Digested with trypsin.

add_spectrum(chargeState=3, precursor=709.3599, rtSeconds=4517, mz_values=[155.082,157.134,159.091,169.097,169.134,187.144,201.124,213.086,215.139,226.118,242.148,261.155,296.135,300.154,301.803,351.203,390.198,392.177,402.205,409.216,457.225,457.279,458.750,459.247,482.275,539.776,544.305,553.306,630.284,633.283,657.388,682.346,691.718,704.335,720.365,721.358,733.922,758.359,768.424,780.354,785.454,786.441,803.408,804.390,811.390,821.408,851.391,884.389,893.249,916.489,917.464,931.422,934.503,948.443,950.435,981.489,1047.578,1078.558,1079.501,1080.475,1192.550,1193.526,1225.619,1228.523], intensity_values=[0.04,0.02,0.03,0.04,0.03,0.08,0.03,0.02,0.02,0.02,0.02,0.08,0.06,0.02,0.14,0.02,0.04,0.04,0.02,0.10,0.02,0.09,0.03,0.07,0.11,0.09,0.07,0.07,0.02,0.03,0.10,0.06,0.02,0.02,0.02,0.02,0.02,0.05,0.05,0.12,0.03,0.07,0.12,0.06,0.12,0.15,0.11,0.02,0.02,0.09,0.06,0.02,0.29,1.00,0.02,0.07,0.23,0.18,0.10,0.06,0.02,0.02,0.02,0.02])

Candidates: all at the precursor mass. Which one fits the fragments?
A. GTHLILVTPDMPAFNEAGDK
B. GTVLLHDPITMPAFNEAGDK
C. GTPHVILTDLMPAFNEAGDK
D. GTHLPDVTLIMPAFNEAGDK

D
Matched b and y ions by option: 9 for A, 7 for B, 9 for C and 13 for D.

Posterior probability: 99%
Interpreted peaks:
948.44: y9
934.50: b9
1047.58: b10
821.41: b8
803.41: b8-H2O
780.35: y7
851.39: y8
409.22: b4
1079.50: y10
916.49: b9-H2O
187.14: int(TL-CO)
981.49: b19-H2O²⁺
296.14: b3
390.20: y4
169.10: int(PA)
201.12: int(VT)
633.28: y6
458.75: b9-H2O²⁺
931.42: y9-NH3
215.14: int(TL)
402.21: b8-H2O²⁺
720.37: b7
1192.55: y11
213.09: int(PD)
630.28: int(PAFNEA)